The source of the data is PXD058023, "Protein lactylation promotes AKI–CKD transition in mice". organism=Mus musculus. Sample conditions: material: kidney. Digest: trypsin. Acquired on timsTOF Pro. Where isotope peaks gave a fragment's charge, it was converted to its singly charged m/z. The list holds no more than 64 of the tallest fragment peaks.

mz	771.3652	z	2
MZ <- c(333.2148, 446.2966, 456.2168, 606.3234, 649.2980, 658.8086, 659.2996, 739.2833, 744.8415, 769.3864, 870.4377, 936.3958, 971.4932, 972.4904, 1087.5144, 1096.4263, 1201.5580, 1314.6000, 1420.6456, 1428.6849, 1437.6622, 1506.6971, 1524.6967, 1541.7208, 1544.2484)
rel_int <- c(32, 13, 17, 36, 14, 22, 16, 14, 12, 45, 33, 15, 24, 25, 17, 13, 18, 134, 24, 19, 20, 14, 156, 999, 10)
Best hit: NINNDTTYC[+57.0215]IK[+58.0055]K (moderate); else NINNDTTYC[+57.0215]IKK[+58.0055] (very low)
Localization is not certain.
Neutral mass: 1540.716 Da
What each peak is for the leading candidate:
ion	m/z
y2	333.2148
y3	446.2966
y4	606.3234
y5	769.3864
y6	870.4377
y7	971.4932
y10	1314.6000
b4	456.2168
b8	936.3958
b9	1096.4263
y10-NH3^2	649.2980
parent	1541.7208
y7+i	972.4904